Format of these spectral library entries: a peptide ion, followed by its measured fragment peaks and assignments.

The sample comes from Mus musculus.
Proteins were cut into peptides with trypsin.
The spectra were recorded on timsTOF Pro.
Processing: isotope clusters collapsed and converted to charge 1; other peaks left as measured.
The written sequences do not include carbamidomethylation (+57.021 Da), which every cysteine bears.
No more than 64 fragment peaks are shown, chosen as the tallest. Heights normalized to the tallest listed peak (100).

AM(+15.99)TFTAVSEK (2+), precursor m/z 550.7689
251.102 ... 10
262.102 ... 4
320.126 ... 5 [b3]
363.183 ... 11 [y3]
387.178 ... 4
392.207 ... 5
395.173 ... 6
403.196 ... 9 [b4-CH4SO]
411.725 ... 9
421.205 ... 12 [internal TFTA]
433.241 ... 4
462.254 ... 6 [y4]
470.278 ... 4
476.692 ... 4
488.242 ... 5
498.719 ... 9
501.257 ... 5
515.240 ... 5 [y9(2+)]
527.230 ... 6
530.280 ... 7
533.290 ... 25 [y5]
541.757 ... 14 [parent-H2O(2+)]
552.813 ... 20
576.286 ... 14
580.298 ... 5
604.326 ... 23
607.310 ... 7
634.339 ... 40 [y6]
637.274 ... 4
645.369 ... 8
690.318 ... 7
699.371 ... 5
717.385 ... 6
739.351 ... 10
743.363 ... 5
746.414 ... 11
764.384 ... 6 [y7-NH3]
769.359 ... 4
781.406 ... 70 [y7]
821.399 ... 8
822.437 ... 5
823.425 ... 4
826.384 ... 30
833.434 ... 8
864.443 ... 37 [y8-H2O]
882.455 ... 100 [y8]
932.499 ... 4
934.353 ... 5
947.481 ... 9
1008.426 ... 9
1011.478 ... 25 [y9-H2O]
1018.516 ... 25
1025.437 ... 4
1028.653 ... 45
1030.500 ... 11
1036.530 ... 27
1040.427 ... 5
1083.455 ... 4
1084.522 ... 6
1086.587 ... 12
1101.596 ... 23
1195.621 ... 4
1346.698 ... 6
1498.827 ... 4
Match confidence: secure, 99%